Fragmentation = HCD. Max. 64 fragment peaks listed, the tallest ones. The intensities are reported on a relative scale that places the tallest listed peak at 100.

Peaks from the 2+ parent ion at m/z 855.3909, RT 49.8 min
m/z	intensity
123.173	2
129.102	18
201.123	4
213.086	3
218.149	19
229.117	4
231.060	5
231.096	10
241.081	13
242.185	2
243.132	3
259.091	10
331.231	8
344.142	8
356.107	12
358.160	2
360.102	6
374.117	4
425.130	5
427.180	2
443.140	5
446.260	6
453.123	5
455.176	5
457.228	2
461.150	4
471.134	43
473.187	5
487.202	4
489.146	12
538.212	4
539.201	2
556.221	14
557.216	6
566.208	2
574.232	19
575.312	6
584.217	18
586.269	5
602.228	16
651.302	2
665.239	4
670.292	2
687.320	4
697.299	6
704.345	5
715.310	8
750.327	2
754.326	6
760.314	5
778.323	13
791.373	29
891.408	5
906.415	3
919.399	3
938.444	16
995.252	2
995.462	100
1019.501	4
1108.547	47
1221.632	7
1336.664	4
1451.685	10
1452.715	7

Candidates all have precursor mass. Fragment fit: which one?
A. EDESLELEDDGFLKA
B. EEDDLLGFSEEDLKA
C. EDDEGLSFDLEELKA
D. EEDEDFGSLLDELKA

Final answer: B, EEDDLLGFSEEDLKA. Matched b and y ions: 6 for A, 17 for B, 5 for C and 7 for D.

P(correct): 0.99
Marked peaks: 201.123 = y_2-NH3 | 218.149 = y_2 | 229.117 = DL internal | 231.060 = DD internal | 231.096 = a_2 | 241.081 = b_2-H2O | 242.185 = LK internal | 259.091 = b_2 | 331.231 = y_3 | 344.142 = DDL internal | 356.107 = b_3-H2O | 358.160 = EDL internal | 360.102 = EDD internal | 374.117 = b_3 | 446.260 = y_4 | 457.228 = DDLL internal | 461.150 = a_4 | 471.134 = b_4-H2O | 473.187 = EDDL internal | 487.202 = EEDL internal | 489.146 = b_4 | 574.232 = a_5 | 584.217 = b_5-H2O | 602.228 = b_5 | 687.320 = y_6-NH3 | 697.299 = b_6-H2O | 704.345 = y_6 | 715.310 = b_6 | 754.326 = b_7-H2O | 791.373 = y_7 | 891.408 = a_8 | 919.399 = b_8 | 938.444 = y_8 | 995.462 = y_9 | 1108.547 = y_10 | 1221.632 = y_11 | 1336.664 = y_12 | 1451.685 = y_13